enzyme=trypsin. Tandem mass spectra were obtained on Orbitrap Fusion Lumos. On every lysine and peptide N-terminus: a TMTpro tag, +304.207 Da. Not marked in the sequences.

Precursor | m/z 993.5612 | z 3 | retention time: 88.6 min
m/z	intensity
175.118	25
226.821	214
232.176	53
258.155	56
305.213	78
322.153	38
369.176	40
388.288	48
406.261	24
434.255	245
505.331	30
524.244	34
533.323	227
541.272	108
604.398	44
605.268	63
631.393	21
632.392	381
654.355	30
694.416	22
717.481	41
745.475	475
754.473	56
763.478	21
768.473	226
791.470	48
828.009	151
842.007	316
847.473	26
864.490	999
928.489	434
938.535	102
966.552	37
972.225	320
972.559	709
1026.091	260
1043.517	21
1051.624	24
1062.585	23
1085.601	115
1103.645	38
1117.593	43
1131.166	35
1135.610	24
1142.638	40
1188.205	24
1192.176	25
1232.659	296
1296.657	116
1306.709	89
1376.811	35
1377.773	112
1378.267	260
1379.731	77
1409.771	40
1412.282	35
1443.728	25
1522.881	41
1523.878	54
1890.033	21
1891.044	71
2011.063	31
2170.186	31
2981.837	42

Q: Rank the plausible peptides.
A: EVVLPFNKFPGVDPLLGPEM(ox)R
Confidence: almost certain, 99%
Could also be: none in contention

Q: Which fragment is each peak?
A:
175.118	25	y1
226.821	214	unassigned
232.176	53	unassigned
258.155	56	y2-CH4SO
305.213	78	intact tag
322.153	38	y2
369.176	40	int. PGVD
388.288	48	unassigned
406.261	24	a1
434.255	245	b1
505.331	30	a2
524.244	34	unassigned
533.323	227	b2
541.272	108	y5-CH4SO
604.398	44	a3
605.268	63	y5
631.393	21	unassigned
632.392	381	b3
654.355	30	y6-CH4SO
694.416	22	int. FNK
717.481	41	a4
745.475	475	b4
754.473	56	unassigned
763.478	21	unassigned
768.473	226	b8^2+
791.470	48	int. PFNK
828.009	151	unassigned
842.007	316	b9^2+
847.473	26	unassigned
864.490	999	y8-CH4SO
928.489	434	y8
938.535	102	int. PFNKF
966.552	37	unassigned
972.225	320	p-CH4SO^3+
972.559	709	p-CH4SO^3+ 13C
1026.091	260	b13^2+
1043.517	21	y9
1051.624	24	unassigned
1062.585	23	unassigned
1085.601	115	y17-CH4SO^2+
1103.645	38	b7
1117.593	43	y17^2+
1131.166	35	b15^2+
1135.610	24	y11-CH4SO
1142.638	40	unassigned
1188.205	24	unassigned
1192.176	25	unassigned
1232.659	296	y12-CH4SO
1296.657	116	y12
1306.709	89	unassigned
1376.811	35	unassigned
1377.773	112	unassigned
1378.267	260	unassigned
1379.731	77	y13-CH4SO
1409.771	40	unassigned
1412.282	35	unassigned
1443.728	25	y13
1522.881	41	unassigned
1523.878	54	unassigned
1890.033	21	unassigned
1891.044	71	unassigned
2011.063	31	unassigned
2170.186	31	y17-CH4SO
2981.837	42	unassigned

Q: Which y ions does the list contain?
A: y1, y2, y5, y8, y9, y12, y13 and y17.

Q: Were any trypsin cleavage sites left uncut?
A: Yes, 1: after K8.

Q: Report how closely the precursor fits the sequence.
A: Calculation gives m/z 993.5605, hence an error of +0.7 ppm.

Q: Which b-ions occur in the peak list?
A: b1, b2, b3, b4, b7, b8, b9, b13 and b15.